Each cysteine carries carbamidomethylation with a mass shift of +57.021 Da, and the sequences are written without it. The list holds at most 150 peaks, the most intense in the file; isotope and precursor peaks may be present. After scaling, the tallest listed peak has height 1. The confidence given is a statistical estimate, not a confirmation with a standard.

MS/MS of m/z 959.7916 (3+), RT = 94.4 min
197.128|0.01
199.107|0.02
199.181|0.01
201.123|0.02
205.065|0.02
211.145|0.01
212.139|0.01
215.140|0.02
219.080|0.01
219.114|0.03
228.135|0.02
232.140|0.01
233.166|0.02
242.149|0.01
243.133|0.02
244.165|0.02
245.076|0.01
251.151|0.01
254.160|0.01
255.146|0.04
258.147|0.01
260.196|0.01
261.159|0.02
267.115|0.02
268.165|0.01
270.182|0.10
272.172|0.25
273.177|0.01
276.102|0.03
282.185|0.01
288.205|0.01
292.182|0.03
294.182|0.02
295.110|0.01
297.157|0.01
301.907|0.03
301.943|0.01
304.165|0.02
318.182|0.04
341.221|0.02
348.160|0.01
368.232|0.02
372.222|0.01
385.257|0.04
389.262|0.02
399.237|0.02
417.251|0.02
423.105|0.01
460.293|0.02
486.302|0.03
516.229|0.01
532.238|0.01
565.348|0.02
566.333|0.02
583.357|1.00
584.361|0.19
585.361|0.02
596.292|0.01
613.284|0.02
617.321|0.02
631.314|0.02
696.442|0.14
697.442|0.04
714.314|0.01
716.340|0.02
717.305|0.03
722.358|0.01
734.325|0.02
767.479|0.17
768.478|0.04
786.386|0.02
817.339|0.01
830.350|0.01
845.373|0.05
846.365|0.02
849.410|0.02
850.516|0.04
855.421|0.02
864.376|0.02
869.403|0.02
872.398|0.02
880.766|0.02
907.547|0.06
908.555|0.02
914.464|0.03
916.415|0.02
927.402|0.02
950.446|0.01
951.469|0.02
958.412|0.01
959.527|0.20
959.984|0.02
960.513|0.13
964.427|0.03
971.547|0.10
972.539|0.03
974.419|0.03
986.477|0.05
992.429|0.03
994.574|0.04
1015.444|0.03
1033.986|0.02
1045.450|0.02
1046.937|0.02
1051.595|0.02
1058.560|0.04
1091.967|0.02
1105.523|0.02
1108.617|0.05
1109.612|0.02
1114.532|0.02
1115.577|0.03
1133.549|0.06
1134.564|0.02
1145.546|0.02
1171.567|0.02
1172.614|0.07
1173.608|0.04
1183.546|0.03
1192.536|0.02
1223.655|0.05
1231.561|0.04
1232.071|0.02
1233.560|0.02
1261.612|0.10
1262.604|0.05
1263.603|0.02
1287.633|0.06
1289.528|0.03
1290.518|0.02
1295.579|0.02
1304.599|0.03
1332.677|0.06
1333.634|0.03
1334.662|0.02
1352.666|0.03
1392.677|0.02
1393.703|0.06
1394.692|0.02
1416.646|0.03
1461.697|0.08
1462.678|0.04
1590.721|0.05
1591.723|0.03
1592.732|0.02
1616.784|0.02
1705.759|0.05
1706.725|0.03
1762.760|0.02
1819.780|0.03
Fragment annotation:
272.172 y2
385.257 y3
486.302 y4
583.357 y5
292.182 y5++
696.442 y6
767.479 y7
971.547 y9
1058.560 y10
1115.577 y11
1172.614 y12
1287.633 y13
1616.784 y16
1304.599 y24++
270.182 b3
417.251 b4
617.321 b6
849.410 b8
986.477 b9
1133.549 b10
1261.612 b11
631.314 b11++
1461.697 b13
1590.721 b14
1705.759 b15
1762.760 b16
1819.780 b17
254.160 y2-H2O
255.146 y2-NH3
368.232 y3-NH3
565.348 y5-H2O
566.333 y5-NH3
850.516 y8-CH4SO
994.574 y10-CH4SO
1051.595 y11-CH4SO
1108.617 y12-CH4SO
1295.579 y24-H2O++
399.237 b4-H2O
1046.937 b20-H2O++
197.128 TL-H2O internal
199.107 PT internal
205.065 GM(+15.99) internal
211.145 LP internal
215.140 TL internal
219.080 M(+15.99)A internal
219.114 FA internal
233.166 LF-CO internal
245.076 ED internal
261.159 LF internal
276.102 GM(+15.99)A internal
318.182 GLF internal
273.177 y2 M+1
584.361 y5 M+1
585.361 y5 M+2
697.442 y6 M+1
768.478 y7 M+1
1109.612 y12-CH4SO M+1
1173.608 y12 M+1
1591.723 b14 M+1
1592.732 b14 M+2
Match: VGLFAEMTHFQAEEDGGSGM(+15.99)ALPTLPR (prob. 99%)
Modified residues: oxidation on M20 | Elemental formula: C125H193N33O41S2 | Mass error: +2.0 ppm | Matched intensity: 61% | Cleavages seen: 19 of 26 | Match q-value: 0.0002 | Source protein: Rho guanine nucleotide exchange factor 2 (ARHGEF2, Q92974) | Species: Homo sapiens | Precursor neutral mass: 2876.353 Da | Residues the ladder does not order: V1-L3, A5-E6, M7-T8, A12-E13, G19-M20, P26-R27

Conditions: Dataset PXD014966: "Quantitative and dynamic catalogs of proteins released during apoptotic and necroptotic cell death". Species of origin: Homo sapiens. Recorded for this sample: treatment: vehicle (DMSO); time: 7 h; method: label-free. Protease used: trypsin. Fragmentation type: HCD.